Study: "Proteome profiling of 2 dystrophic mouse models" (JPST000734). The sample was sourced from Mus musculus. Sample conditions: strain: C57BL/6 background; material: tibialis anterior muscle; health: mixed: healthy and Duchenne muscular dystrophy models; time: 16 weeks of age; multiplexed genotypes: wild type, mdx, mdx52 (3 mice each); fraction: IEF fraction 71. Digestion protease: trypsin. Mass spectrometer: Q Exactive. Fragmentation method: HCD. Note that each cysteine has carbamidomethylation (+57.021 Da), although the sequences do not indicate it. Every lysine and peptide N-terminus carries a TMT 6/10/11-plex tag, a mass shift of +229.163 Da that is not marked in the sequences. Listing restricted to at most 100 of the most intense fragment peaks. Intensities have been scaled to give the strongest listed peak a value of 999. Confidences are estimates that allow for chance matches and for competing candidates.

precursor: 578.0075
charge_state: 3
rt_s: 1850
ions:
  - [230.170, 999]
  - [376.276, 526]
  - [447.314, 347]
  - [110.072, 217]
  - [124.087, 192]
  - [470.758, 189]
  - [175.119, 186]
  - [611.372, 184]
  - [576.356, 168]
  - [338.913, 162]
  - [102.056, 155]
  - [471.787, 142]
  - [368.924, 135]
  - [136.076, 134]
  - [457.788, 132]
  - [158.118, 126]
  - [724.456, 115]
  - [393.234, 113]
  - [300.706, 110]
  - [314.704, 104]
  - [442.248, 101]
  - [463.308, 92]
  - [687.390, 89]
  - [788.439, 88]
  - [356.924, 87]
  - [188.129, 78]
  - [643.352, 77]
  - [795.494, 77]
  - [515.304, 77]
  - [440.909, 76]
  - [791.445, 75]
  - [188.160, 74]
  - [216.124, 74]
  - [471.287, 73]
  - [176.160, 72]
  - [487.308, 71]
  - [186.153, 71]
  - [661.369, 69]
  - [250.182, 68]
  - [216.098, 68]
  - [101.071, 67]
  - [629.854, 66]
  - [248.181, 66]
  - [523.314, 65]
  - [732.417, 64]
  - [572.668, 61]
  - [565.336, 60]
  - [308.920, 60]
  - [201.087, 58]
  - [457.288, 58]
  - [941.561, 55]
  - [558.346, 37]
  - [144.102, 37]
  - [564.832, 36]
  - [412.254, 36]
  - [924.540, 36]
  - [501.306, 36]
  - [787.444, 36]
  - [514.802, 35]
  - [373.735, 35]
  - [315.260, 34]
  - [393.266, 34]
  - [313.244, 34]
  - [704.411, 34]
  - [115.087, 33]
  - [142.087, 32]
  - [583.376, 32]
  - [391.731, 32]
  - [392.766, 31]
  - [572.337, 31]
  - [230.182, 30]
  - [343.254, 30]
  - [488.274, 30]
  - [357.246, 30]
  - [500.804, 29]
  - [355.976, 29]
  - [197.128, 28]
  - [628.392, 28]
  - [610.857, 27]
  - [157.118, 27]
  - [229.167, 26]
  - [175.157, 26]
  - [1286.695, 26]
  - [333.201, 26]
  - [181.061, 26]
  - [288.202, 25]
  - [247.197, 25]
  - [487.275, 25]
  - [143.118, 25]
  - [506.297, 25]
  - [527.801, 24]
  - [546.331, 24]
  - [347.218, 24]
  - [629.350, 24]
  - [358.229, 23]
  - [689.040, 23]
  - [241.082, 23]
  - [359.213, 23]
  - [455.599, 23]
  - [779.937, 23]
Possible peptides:
1. LREIAESQEAK	secure
Precursor mass error: +4.3 ppm; Order not shown by the fragments: I4-E6
What each peak is:
* 101.071 = imm(Q)
* 102.056 = imm(E)
* 230.170 = whole tag
* 250.182 = b2^2
* 314.704 = b3^2
* 315.260 = a1
* 343.254 = b1
* 376.276 = y1
* 447.314 = y2
* 471.287 = b6^2
* 514.802 = b7^2
* 558.346 = y3-H2O
* 576.356 = y3
* 611.372 = b3-NH3
* 628.392 = b3
* 643.352 = b9^2
* 687.390 = y4-NH3
* 704.411 = y4
* 724.456 = b4-NH3
* 791.445 = y5
* 795.494 = b5-NH3
* 924.540 = b6-NH3
* 941.561 = b6